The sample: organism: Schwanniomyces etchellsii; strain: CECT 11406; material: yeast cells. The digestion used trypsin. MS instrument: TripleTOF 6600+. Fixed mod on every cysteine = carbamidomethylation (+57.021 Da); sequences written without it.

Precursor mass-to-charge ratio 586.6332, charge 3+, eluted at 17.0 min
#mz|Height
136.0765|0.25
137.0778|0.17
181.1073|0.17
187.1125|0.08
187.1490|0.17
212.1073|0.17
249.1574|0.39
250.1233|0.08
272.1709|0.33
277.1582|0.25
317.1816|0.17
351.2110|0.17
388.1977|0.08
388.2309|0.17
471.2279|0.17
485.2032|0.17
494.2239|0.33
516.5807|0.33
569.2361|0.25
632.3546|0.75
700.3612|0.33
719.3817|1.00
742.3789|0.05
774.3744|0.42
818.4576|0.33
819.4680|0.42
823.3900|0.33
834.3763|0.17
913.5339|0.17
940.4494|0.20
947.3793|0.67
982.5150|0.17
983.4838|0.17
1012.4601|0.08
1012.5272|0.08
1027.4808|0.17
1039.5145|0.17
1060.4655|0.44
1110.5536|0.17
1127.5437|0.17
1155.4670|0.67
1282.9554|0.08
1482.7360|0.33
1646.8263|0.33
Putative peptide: IYENKEYVSPNFVR (probable)
Calculated mass: 1756.8784 Da
Precursor error: -0.4 ppm
Share of listed intensity explained: 30%
Bonds covered: 5 of 13
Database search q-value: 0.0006
Stretches of unproven order: I1-Y2, E3-K5, E6-Y7, P10-R14
Peak identities:
imm. Y	136.0765
a2	249.1574
b2	277.1582
y5	632.3546
y6	719.3817
y7	818.4576
b7	940.4494
b8	1039.5145
y9	1110.5536